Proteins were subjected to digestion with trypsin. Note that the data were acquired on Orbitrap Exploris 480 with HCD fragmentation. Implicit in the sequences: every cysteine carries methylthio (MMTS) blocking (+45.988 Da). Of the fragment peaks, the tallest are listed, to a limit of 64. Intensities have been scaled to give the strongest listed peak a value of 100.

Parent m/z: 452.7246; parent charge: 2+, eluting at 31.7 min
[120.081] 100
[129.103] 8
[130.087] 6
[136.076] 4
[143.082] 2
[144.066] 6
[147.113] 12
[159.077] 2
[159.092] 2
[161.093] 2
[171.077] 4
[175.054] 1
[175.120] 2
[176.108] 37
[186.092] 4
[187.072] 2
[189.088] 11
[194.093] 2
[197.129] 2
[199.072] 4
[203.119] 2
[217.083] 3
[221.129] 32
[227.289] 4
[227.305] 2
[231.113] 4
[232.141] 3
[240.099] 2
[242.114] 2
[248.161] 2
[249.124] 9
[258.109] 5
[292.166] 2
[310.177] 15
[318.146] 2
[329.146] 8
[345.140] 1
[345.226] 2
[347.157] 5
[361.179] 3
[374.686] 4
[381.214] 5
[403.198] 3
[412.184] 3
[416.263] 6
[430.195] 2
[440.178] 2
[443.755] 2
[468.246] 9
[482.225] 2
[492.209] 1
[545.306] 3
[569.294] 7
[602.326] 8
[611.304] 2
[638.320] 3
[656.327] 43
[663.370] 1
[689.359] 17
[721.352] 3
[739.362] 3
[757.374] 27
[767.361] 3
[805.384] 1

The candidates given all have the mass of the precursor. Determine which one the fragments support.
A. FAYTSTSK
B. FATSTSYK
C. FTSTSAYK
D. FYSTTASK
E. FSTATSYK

C: FTSTSAYK. Matched b and y ions: 2 for A, 3 for B, 8 for C, 2 for D and 4 for E.

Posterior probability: 99%
Assigned peaks: 120.081 [imm F] | 656.327 [y6] | 221.129 [a2] | 757.374 [y7] | 310.177 [y2] | 147.113 [y1] | 189.088 [internal-TS] | 249.124 [b2] | 468.246 [y4] | 129.103 [y1-H2O] | 569.294 [y5] | 130.087 [y1-NH3] | 381.214 [y3] | 347.157 [internal-STSA] | 136.076 [imm Y] | 231.113 [b2-H2O] | 171.077 [internal-TS-H2O] | 638.320 [y6-H2O] | 739.362 [y7-H2O] | 161.093 [internal-TS-CO] | 292.166 [y2-H2O] | 159.077 [internal-SA] | 318.146 [b3-H2O]